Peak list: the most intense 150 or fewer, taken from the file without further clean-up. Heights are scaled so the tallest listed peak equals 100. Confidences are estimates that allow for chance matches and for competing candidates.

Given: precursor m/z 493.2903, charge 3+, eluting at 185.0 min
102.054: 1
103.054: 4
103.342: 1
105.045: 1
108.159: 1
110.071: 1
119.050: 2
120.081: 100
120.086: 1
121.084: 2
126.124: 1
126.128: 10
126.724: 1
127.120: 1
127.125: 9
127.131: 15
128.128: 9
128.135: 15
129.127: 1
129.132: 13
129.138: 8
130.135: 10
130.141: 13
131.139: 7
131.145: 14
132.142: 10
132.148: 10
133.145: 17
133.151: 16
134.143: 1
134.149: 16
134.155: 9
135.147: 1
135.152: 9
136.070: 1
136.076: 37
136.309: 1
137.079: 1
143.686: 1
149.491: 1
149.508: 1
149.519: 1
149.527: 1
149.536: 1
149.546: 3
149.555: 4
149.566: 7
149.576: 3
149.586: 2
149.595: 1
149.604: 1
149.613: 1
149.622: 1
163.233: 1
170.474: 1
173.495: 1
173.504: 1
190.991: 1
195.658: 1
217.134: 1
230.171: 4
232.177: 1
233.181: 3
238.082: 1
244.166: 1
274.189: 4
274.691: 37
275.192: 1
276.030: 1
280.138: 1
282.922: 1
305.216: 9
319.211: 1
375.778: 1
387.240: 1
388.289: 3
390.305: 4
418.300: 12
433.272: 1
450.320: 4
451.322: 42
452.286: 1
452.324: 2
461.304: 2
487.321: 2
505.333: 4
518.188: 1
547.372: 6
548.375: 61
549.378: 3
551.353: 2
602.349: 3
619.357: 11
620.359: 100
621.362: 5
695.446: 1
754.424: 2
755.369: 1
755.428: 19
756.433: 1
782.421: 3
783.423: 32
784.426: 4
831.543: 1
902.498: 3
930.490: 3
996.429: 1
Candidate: [TMTpro]-LSDYFPK[TMTpro] (0.99)
Modifications: a TMTpro tag on the N-terminus and a TMTpro tag on K7; Molecular formula: C58[13C]14H110N10[15N]4O18; Bonds covered: 6 of 6; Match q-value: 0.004
Marked peaks: 120.08 immonium F; 121.08 immonium F M+1; 126.12 tag reporter; 126.13 tag reporter; 127.12 tag reporter; 127.13 tag reporter; 127.13 tag reporter; 128.13 tag reporter; 128.14 tag reporter; 129.13 tag reporter; 129.13 tag reporter; 129.14 tag reporter; 130.14 tag reporter; 130.14 tag reporter; 131.14 tag reporter; 131.15 tag reporter; 132.14 tag reporter; 132.15 tag reporter; 133.15 tag reporter; 133.15 tag reporter; 134.14 tag reporter; 134.15 tag reporter; 134.16 tag reporter; 135.15 tag reporter; 135.15 tag reporter; 136.08 immonium Y; 137.08 immonium Y M+1; 274.69 y2++; 275.19 y2++ M+1; 305.22 tag ion; 390.31 a1; 418.30 b1; 451.32 y1; 452.32 y1 M+1; 487.32 b2-H2O; 505.33 b2; 548.38 y2; 549.38 y2 M+1; 602.35 b3-H2O; 620.36 b3; 621.36 b3 M+1; 695.45 y3; 755.43 a4; 756.43 a4 M+1; 783.42 b4; 784.43 b4 M+1; 902.50 a5; 930.49 b5

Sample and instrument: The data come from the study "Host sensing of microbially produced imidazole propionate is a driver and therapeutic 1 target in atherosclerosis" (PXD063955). Sample: Mus musculus. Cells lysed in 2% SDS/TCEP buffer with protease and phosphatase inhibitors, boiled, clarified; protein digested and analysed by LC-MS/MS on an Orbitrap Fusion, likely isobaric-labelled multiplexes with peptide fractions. Proteins were subjected to digestion with trypsin. Instrument: Orbitrap Fusion; fragmentation: HCD.